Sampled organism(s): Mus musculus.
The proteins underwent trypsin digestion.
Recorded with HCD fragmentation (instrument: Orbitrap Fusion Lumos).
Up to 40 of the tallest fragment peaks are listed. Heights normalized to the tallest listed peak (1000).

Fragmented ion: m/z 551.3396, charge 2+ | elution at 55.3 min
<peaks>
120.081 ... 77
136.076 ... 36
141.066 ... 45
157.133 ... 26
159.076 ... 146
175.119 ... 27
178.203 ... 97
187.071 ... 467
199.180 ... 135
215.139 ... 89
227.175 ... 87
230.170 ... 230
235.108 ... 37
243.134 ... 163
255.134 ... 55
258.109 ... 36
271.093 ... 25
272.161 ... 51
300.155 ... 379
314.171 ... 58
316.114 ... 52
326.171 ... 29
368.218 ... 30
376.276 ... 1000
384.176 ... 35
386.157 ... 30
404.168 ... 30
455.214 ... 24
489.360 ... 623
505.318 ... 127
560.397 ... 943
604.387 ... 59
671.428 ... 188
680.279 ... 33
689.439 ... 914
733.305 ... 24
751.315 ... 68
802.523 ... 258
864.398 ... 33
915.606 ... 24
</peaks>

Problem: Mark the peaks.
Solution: 376.276 [y1]; 489.360 [y2]; 560.397 [y3]; 689.439 [y4]; 802.523 [y5]; 915.606 [y6]; 187.071 [b2]; 300.155 [b3]; 671.428 [y4-H2O]; 159.076 [a2]; 272.161 [a3]; 199.180 [internal LL-CO]; 215.139 [internal EL-CO]; 227.175 [internal LL]; 243.134 [internal EL]; 314.171 [internal LEA]; 230.170 [tag ion]

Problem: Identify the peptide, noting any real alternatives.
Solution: GELLEAIK(tmt)
Probability: 99%